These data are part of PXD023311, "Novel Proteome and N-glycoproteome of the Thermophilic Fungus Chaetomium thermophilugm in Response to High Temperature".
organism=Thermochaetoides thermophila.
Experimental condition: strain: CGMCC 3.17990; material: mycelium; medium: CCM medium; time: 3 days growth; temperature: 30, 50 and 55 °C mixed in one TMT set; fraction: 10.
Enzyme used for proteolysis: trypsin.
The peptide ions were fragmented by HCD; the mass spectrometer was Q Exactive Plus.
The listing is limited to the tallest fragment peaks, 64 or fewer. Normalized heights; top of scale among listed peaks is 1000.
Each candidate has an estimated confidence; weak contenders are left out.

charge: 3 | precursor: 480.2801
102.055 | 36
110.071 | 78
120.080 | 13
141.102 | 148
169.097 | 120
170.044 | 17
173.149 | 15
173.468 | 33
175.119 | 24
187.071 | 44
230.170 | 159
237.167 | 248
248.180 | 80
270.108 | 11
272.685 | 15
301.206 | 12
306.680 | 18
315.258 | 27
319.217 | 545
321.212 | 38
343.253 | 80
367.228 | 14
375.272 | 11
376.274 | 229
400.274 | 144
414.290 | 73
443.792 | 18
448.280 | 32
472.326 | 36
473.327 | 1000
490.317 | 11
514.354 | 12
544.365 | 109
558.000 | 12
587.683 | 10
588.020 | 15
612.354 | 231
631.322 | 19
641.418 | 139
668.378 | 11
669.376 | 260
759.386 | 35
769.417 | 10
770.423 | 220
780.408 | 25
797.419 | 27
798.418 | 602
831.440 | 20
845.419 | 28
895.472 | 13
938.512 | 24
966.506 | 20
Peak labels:
y1	376.274
y2	473.327
y2++	237.167
y3	544.365
y3++	272.685
y4	641.418
y4++	321.212
b1	343.253
b2	400.274
b4	612.354
b5	669.376
b6	798.418
b7	895.472
b8	966.506
b6-H2O	780.408
a1	315.258
a6	770.423
a8	938.512
internal-PA-CO	141.102
internal-PA	169.097
internal-GE	187.071
internal-GPD	270.108
immonium E	102.055
whole tag	230.170
Peptide candidates:
* [TMT6plex]-LGPDGEPAPK[TMT6plex]	very strong
Modified residues: a TMT 6/10/11-plex tag on the N-terminus and a TMT 6/10/11-plex tag on K10
Molecular formula: C59[13C]8H109N13[15N]2O19
Error: -3.4 ppm
Bonds covered: 8 of 9
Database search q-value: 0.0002
Protein: K Homology domain-containing protein (CTHT_0025510, G0S5Z9)
Location: 32-41
Organism: Chaetomium thermophilum
Measured neutral mass: 1437.818 Da